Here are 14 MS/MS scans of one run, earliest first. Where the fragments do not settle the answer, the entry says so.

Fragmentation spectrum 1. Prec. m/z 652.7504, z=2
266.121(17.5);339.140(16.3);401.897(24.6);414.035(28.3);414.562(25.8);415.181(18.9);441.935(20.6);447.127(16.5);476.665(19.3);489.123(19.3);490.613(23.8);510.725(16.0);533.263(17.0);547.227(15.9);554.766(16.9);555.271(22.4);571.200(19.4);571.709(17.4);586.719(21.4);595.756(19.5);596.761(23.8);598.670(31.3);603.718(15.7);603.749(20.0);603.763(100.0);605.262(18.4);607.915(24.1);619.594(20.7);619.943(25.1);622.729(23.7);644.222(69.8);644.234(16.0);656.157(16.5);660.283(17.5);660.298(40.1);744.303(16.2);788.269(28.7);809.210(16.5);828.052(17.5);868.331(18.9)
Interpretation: AKS[+79.9663]PT[+79.9663]PDGSER [0.60]
Observed mass: 1303.486 Da
Fragment annotation:
266.121(17.5) = ?;339.140(16.3) = a3;401.897(24.6) = ?;414.035(28.3) = ?;414.562(25.8) = ?;415.181(18.9) = ?;441.935(20.6) = ?;447.127(16.5) = ?;476.665(19.3) = ?;489.123(19.3) = ?;490.613(23.8) = ?;510.725(16.0) = ?;533.263(17.0) = ?;547.227(15.9) = b5-H3PO4;554.766(16.9) = ?;555.271(22.4) = ?;571.200(19.4) = ?;571.709(17.4) = ?;586.719(21.4) = ?;595.756(19.5) = ?;596.761(23.8) = ?;598.670(31.3) = ?;603.718(15.7) = ?;603.749(20.0) = ?;603.763(100.0) = p-H3PO4 2+;605.262(18.4) = ?;607.915(24.1) = ?;619.594(20.7) = ?;619.943(25.1) = ?;622.729(23.7) = ?;644.222(69.8) = ?;644.234(16.0) = p-NH3 2+;656.157(16.5) = ?;660.283(17.5) = ?;660.298(40.1) = y6;744.303(16.2) = ?;788.269(28.7) = ?;809.210(16.5) = ?;828.052(17.5) = ?;868.331(18.9) = ?

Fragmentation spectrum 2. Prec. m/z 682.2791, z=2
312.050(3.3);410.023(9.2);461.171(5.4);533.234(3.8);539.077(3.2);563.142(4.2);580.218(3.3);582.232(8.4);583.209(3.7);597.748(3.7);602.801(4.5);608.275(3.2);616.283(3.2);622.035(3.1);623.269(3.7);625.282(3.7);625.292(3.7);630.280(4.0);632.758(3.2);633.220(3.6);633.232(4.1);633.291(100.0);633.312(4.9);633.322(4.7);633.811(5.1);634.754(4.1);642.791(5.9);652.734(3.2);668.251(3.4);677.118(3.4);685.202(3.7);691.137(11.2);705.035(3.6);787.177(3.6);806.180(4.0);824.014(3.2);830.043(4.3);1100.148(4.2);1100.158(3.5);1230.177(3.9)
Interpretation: SDSSRPY[+79.9663]SQEK [0.30]; SDSSRPYS[+79.9663]QEK [0.25]
Positional isomers that this scan does not fully resolve.
Observed mass: 1362.544 Da
Fragment annotation (top candidate):
312.050(3.3) = ?;410.023(9.2) = ?;461.171(5.4) = ?;533.234(3.8) = b5;539.077(3.2) = ?;563.142(4.2) = ?;580.218(3.3) = ?;582.232(8.4) = ?;583.209(3.7) = ?;597.748(3.7) = ?;602.801(4.5) = ?;608.275(3.2) = ?;616.283(3.2) = ?;622.035(3.1) = ?;623.269(3.7) = ?;625.282(3.7) = ?;625.292(3.7) = ?;630.280(4.0) = b6;632.758(3.2) = ?;633.220(3.6) = ?;633.232(4.1) = ?;633.291(100.0) = p-H3PO4 2+;633.312(4.9) = ?;633.322(4.7) = ?;633.811(5.1) = ?;634.754(4.1) = ?;642.791(5.9) = ?;652.734(3.2) = ?;668.251(3.4) = ?;677.118(3.4) = ?;685.202(3.7) = ?;691.137(11.2) = ?;705.035(3.6) = ?;787.177(3.6) = ?;806.180(4.0) = ?;824.014(3.2) = ?;830.043(4.3) = ?;1100.148(4.2) = ?;1100.158(3.5) = ?;1230.177(3.9) = ?

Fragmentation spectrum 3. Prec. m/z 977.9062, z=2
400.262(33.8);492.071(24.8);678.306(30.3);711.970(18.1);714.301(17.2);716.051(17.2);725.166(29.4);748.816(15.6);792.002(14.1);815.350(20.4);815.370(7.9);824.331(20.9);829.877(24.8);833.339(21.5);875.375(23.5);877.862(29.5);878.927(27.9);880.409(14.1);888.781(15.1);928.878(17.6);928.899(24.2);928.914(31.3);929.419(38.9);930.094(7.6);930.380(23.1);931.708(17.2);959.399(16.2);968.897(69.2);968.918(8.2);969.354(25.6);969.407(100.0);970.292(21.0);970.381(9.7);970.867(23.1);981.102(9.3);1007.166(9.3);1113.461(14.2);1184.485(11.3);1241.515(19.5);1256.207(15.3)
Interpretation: EAEEGPTGASESQDS[+79.9663]PRK [0.80]; EAEEGPTGASES[+79.9663]QDSPRK [0.05]
Positional isomers that this scan does not fully resolve.
Observed mass: 1953.798 Da
Fragment annotation (top candidate):
400.262(33.8) = y3;492.071(24.8) = ?;678.306(30.3) = ?;711.970(18.1) = ?;714.301(17.2) = b7;716.051(17.2) = ?;725.166(29.4) = ?;748.816(15.6) = y14 2+;792.002(14.1) = ?;815.350(20.4) = ?;815.370(7.9) = ?;824.331(20.9) = b9-H2O;829.877(24.8) = ?;833.339(21.5) = ?;875.375(23.5) = ?;877.862(29.5) = y16 2+;878.927(27.9) = ?;880.409(14.1) = ?;888.781(15.1) = ?;928.878(17.6) = ?;928.899(24.2) = ?;928.914(31.3) = p-H3PO4 2+;929.419(38.9) = p-H3PO4 2+ iso1;930.094(7.6) = ?;930.380(23.1) = ?;931.708(17.2) = ?;959.399(16.2) = ?;968.897(69.2) = p-H2O 2+;968.918(8.2) = ?;969.354(25.6) = ?;969.407(100.0) = p-NH3 2+;970.292(21.0) = ?;970.381(9.7) = ?;970.867(23.1) = ?;981.102(9.3) = ?;1007.166(9.3) = ?;1113.461(14.2) = y9;1184.485(11.3) = y10;1241.515(19.5) = y11;1256.207(15.3) = ?

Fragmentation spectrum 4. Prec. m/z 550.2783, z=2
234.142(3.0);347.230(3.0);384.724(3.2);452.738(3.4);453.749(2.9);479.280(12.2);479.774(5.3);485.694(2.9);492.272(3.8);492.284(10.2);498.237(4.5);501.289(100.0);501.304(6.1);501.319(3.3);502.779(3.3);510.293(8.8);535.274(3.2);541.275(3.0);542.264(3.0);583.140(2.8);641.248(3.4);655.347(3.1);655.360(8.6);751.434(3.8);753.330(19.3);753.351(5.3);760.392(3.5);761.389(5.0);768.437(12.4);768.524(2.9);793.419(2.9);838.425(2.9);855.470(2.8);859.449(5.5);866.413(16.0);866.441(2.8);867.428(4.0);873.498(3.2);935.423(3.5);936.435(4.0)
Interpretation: RGTS[+79.9663]TGIISK [0.50]; RGT[+79.9663]STGIISK [0.20]; RGTST[+79.9663]GIISK [0.20]
Positional isomers that this scan does not fully resolve.
Observed mass: 1098.542 Da
Fragment annotation (top candidate):
234.142(3.0) = y2;347.230(3.0) = y3;384.724(3.2) = b8-H3PO4 2+;452.738(3.4) = ?;453.749(2.9) = ?;479.280(12.2) = ?;479.774(5.3) = ?;485.694(2.9) = ?;492.272(3.8) = ?;492.284(10.2) = ?;498.237(4.5) = ?;501.289(100.0) = p-H3PO4 2+;501.304(6.1) = ?;501.319(3.3) = ?;502.779(3.3) = ?;510.293(8.8) = ?;535.274(3.2) = ?;541.275(3.0) = p-H2O 2+;542.264(3.0) = b6-H3PO4;583.140(2.8) = ?;641.248(3.4) = ?;655.347(3.1) = b7-H3PO4;655.360(8.6) = ?;751.434(3.8) = ?;753.330(19.3) = b7;753.351(5.3) = ?;760.392(3.5) = ?;761.389(5.0) = ?;768.437(12.4) = b8-H3PO4;768.524(2.9) = ?;793.419(2.9) = ?;838.425(2.9) = ?;855.470(2.8) = b9-H3PO4;859.449(5.5) = ?;866.413(16.0) = b8;866.441(2.8) = ?;867.428(4.0) = ?;873.498(3.2) = ?;935.423(3.5) = b9-H2O;936.435(4.0) = b9-NH3

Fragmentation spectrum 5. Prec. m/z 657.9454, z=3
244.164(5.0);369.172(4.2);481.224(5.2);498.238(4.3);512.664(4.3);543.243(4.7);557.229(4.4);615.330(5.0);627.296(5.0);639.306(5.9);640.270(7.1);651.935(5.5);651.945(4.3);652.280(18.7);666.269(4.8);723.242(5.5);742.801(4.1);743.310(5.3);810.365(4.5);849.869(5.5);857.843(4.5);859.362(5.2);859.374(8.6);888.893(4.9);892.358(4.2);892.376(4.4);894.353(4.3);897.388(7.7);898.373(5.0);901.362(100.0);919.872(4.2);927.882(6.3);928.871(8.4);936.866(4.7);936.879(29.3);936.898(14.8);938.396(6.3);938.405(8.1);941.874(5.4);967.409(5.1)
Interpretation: VASETHSEGSEY[+79.9663]EELPK [0.85]
Chemical formula: C80H123N20O36P; Calculated mass: 1970.8146 Da; Mass error: -0.1 ppm; Observed mass: 1970.814 Da; Residues whose order the peaks leave open: E4-T5, H6-G9, S10-Y12, E13-L15, P16-K17
Fragment annotation:
244.164(5.0) = y2;369.172(4.2) = b4-H2O;481.224(5.2) = ?;498.238(4.3) = ?;512.664(4.3) = ?;543.243(4.7) = ?;557.229(4.4) = y9-H2O 2+;615.330(5.0) = y5;627.296(5.0) = ?;639.306(5.9) = ?;640.270(7.1) = ?;651.935(5.5) = ?;651.945(4.3) = p-H2O 3+;652.280(18.7) = p-NH3 3+;666.269(4.8) = ?;723.242(5.5) = ?;742.801(4.1) = y12 2+;743.310(5.3) = ?;810.365(4.5) = ?;849.869(5.5) = ?;857.843(4.5) = y14 2+;859.362(5.2) = ?;859.374(8.6) = ?;888.893(4.9) = ?;892.358(4.2) = y15-H2O 2+;892.376(4.4) = ?;894.353(4.3) = ?;897.388(7.7) = ?;898.373(5.0) = b9;901.362(100.0) = y15 2+;919.872(4.2) = ?;927.882(6.3) = y16-H2O 2+;928.871(8.4) = ?;936.866(4.7) = ?;936.879(29.3) = y16 2+;936.898(14.8) = ?;938.396(6.3) = ?;938.405(8.1) = ?;941.874(5.4) = ?;967.409(5.1) = b10-H2O

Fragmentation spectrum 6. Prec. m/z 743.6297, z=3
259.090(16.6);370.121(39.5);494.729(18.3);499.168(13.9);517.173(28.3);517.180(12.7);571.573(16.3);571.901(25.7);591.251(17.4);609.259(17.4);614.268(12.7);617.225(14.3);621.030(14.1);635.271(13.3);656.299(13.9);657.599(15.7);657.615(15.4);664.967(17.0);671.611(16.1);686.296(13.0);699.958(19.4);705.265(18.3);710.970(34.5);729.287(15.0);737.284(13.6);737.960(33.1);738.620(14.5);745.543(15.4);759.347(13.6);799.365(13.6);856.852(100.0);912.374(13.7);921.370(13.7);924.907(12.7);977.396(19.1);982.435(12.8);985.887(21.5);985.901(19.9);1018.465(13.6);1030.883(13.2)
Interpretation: EEEEPMDTSSVTHTEHY[+79.9663]K [0.50]
Observed mass: 2227.867 Da
Fragment annotation:
259.090(16.6) = b2;370.121(39.5) = b3-H2O;494.729(18.3) = ?;499.168(13.9) = b4-H2O;517.173(28.3) = ?;517.180(12.7) = b4;571.573(16.3) = ?;571.901(25.7) = ?;591.251(17.4) = y9 2+;609.259(17.4) = ?;614.268(12.7) = ?;617.225(14.3) = ?;621.030(14.1) = ?;635.271(13.3) = ?;656.299(13.9) = ?;657.599(15.7) = y16 3+;657.615(15.4) = ?;664.967(17.0) = ?;671.611(16.1) = ?;686.296(13.0) = ?;699.958(19.4) = ?;705.265(18.3) = ?;710.970(34.5) = p-H3PO4 3+;729.287(15.0) = ?;737.284(13.6) = ?;737.960(33.1) = p-NH3 3+;738.620(14.5) = ?;745.543(15.4) = ?;759.347(13.6) = ?;799.365(13.6) = ?;856.852(100.0) = y14 2+;912.374(13.7) = y15-H2O 2+;921.370(13.7) = y15 2+;924.907(12.7) = ?;977.396(19.1) = y7-H2O;982.435(12.8) = ?;985.887(21.5) = ?;985.901(19.9) = y16 2+;1018.465(13.6) = ?;1030.883(13.2) = ?

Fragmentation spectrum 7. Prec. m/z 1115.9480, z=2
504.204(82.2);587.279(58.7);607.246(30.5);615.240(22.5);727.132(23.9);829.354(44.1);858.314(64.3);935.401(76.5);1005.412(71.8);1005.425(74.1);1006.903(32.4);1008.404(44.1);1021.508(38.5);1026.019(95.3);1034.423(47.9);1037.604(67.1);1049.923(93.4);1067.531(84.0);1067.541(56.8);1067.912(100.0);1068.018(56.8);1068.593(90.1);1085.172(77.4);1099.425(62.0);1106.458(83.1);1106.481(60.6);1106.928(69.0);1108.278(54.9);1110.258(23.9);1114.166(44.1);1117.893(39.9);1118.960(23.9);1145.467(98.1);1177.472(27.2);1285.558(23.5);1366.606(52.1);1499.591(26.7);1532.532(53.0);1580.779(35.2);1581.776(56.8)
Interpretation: unidentified
Observed mass: 2229.881 Da

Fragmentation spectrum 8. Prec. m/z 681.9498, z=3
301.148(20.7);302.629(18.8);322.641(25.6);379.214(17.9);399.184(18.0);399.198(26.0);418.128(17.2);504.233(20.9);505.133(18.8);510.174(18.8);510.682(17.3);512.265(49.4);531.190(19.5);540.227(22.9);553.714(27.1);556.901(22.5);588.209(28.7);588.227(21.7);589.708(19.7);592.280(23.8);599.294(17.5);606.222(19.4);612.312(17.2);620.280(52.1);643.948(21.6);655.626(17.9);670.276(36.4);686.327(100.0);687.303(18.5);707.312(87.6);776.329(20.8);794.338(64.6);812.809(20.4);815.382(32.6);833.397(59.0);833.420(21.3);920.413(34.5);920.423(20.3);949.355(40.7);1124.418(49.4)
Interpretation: unknown
Observed mass: 2042.828 Da

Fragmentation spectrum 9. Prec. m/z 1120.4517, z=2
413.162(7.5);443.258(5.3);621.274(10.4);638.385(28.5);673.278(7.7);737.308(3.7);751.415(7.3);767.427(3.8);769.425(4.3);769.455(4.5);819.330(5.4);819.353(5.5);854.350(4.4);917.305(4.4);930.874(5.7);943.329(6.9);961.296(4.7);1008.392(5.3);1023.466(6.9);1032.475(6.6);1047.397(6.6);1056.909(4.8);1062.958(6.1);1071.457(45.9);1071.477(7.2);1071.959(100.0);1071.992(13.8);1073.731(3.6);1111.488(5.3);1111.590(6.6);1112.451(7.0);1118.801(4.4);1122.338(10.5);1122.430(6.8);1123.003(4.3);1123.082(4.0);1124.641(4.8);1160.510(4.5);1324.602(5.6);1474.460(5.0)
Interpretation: LLKPGEEPS[+79.9663]EYT[+79.9663]DEEDTK [0.45]; LLKPGEEPS[+79.9663]EY[+79.9663]TDEEDTK [0.30]; LLKPGEEPS[+79.9663]EYTDEEDT[+79.9663]K [0.05]
Positional isomers that this scan does not fully resolve.
Observed mass: 2238.889 Da
Fragment annotation (top candidate):
413.162(7.5) = internal PGEE;443.258(5.3) = ?;621.274(10.4) = y5;638.385(28.5) = b6;673.278(7.7) = ?;737.308(3.7) = ?;751.415(7.3) = ?;767.427(3.8) = b7;769.425(4.3) = ?;769.455(4.5) = ?;819.330(5.4) = y7-H3PO4;819.353(5.5) = ?;854.350(4.4) = ?;917.305(4.4) = y7;930.874(5.7) = ?;943.329(6.9) = y15 2+;961.296(4.7) = ?;1008.392(5.3) = ?;1023.466(6.9) = ?;1032.475(6.6) = ?;1047.397(6.6) = b17 2+;1056.909(4.8) = ?;1062.958(6.1) = ?;1071.457(45.9) = p-H3PO4 2+;1071.477(7.2) = ?;1071.959(100.0) = p-H3PO4 2+ iso1;1071.992(13.8) = ?;1073.731(3.6) = ?;1111.488(5.3) = ?;1111.590(6.6) = ?;1112.451(7.0) = ?;1118.801(4.4) = ?;1122.338(10.5) = ?;1122.430(6.8) = ?;1123.003(4.3) = ?;1123.082(4.0) = ?;1124.641(4.8) = ?;1160.510(4.5) = b10;1324.602(5.6) = ?;1474.460(5.0) = ?

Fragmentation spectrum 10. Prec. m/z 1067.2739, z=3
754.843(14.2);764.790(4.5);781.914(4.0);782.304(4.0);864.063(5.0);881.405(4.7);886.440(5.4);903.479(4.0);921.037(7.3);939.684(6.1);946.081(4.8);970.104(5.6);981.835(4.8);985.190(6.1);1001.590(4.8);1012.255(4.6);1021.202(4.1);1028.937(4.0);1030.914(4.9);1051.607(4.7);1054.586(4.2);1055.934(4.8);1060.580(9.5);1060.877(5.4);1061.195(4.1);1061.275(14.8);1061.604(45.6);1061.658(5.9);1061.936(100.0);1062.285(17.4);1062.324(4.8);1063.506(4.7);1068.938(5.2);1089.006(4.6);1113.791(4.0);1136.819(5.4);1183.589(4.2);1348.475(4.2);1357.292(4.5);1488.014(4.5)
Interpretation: none found
Observed mass: 3198.800 Da

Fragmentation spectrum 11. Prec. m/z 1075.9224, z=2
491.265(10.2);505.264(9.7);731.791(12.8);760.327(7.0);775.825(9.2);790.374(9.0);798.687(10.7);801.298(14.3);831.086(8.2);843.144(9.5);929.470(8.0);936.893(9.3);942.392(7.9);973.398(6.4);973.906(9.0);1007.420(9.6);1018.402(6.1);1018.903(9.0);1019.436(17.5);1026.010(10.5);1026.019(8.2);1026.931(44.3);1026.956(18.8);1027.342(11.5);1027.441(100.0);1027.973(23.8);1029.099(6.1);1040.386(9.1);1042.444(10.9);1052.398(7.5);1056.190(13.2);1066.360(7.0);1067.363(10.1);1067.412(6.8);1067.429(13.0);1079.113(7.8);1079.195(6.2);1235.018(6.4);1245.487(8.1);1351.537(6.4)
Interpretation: DYLLSES[+79.9663]EDEGDNDGERK [0.45]; DYLLS[+79.9663]ESEDEGDNDGERK [0.35]; DY[+79.9663]LLSESEDEGDNDGERK [0.10]
Positional isomers that this scan does not fully resolve.
Observed mass: 2149.830 Da
Fragment annotation (top candidate):
491.265(10.2) = ?;505.264(9.7) = b4;731.791(12.8) = ?;760.327(7.0) = ?;775.825(9.2) = ?;790.374(9.0) = b7-H3PO4;798.687(10.7) = ?;801.298(14.3) = ?;831.086(8.2) = ?;843.144(9.5) = ?;929.470(8.0) = ?;936.893(9.3) = y16 2+;942.392(7.9) = ?;973.398(6.4) = ?;973.906(9.0) = ?;1007.420(9.6) = ?;1018.402(6.1) = y17 2+;1018.903(9.0) = y17 2+ iso1;1019.436(17.5) = y9;1026.010(10.5) = ?;1026.019(8.2) = ?;1026.931(44.3) = p-H3PO4 2+;1026.956(18.8) = ?;1027.342(11.5) = ?;1027.441(100.0) = p-H3PO4 2+ iso1;1027.973(23.8) = ?;1029.099(6.1) = ?;1040.386(9.1) = ?;1042.444(10.9) = ?;1052.398(7.5) = ?;1056.190(13.2) = ?;1066.360(7.0) = ?;1067.363(10.1) = ?;1067.412(6.8) = p-NH3 2+;1067.429(13.0) = ?;1079.113(7.8) = ?;1079.195(6.2) = ?;1235.018(6.4) = ?;1245.487(8.1) = y11-H2O;1351.537(6.4) = ?

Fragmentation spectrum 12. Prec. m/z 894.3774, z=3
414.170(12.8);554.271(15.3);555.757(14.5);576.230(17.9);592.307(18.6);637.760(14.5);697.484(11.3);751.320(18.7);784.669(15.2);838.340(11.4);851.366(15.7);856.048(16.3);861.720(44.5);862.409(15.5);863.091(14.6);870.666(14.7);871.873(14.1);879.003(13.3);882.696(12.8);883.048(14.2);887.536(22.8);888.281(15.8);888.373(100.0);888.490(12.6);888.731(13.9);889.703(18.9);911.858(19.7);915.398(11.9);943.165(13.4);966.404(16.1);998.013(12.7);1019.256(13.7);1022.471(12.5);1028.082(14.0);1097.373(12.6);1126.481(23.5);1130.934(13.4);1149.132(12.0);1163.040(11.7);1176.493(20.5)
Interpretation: EEATYGVWAERDS[+79.9663]DDERPSFGGK [0.50]; EEATYGVWAERDSDDERPS[+79.9663]FGGK [0.10]
Positional isomers that this scan does not fully resolve.
Observed mass: 2680.110 Da
Fragment annotation (top candidate):
414.170(12.8) = ?;554.271(15.3) = ?;555.757(14.5) = ?;576.230(17.9) = b5-H2O;592.307(18.6) = y6;637.760(14.5) = y11 2+;697.484(11.3) = ?;751.320(18.7) = ?;784.669(15.2) = y20 3+;838.340(11.4) = ?;851.366(15.7) = y22 3+;856.048(16.3) = ?;861.720(44.5) = p-H3PO4 3+;862.409(15.5) = ?;863.091(14.6) = ?;870.666(14.7) = ?;871.873(14.1) = ?;879.003(13.3) = ?;882.696(12.8) = ?;883.048(14.2) = ?;887.536(22.8) = ?;888.281(15.8) = ?;888.373(100.0) = p-H2O 3+;888.490(12.6) = ?;888.731(13.9) = ?;889.703(18.9) = ?;911.858(19.7) = ?;915.398(11.9) = ?;943.165(13.4) = ?;966.404(16.1) = y16 2+;998.013(12.7) = ?;1019.256(13.7) = ?;1022.471(12.5) = ?;1028.082(14.0) = ?;1097.373(12.6) = ?;1126.481(23.5) = ?;1130.934(13.4) = ?;1149.132(12.0) = ?;1163.040(11.7) = y21-H3PO4 2+;1176.493(20.5) = y20 2+

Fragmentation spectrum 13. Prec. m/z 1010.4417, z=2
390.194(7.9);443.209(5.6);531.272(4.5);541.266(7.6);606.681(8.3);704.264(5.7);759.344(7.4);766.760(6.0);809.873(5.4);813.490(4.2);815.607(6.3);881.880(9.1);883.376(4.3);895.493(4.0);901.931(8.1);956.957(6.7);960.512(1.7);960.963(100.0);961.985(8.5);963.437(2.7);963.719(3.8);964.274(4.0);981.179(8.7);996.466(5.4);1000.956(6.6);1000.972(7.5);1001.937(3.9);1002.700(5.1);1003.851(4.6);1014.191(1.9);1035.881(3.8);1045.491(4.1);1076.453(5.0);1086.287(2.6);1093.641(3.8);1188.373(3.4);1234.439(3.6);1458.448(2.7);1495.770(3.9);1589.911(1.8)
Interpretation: unknown
Observed mass: 2018.869 Da

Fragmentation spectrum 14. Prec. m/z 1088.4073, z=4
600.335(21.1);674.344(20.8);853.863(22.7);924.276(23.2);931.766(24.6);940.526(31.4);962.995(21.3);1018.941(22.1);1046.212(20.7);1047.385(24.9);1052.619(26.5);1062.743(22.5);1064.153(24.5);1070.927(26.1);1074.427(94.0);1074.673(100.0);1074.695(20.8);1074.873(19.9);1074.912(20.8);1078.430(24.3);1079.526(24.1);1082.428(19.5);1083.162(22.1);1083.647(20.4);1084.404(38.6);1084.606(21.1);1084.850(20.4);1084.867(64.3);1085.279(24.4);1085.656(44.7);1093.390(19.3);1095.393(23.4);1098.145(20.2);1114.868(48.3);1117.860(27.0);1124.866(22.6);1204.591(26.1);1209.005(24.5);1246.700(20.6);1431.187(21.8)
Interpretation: no confident match
Observed mass: 4349.600 Da

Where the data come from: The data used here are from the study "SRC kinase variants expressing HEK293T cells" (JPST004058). Sample origin: Homo sapiens. Recorded for this sample: strain: HEK293T; material: cell lysate; extract: TiO2 phosphopeptide enrichment. Proteins were subjected to digestion with trypsin.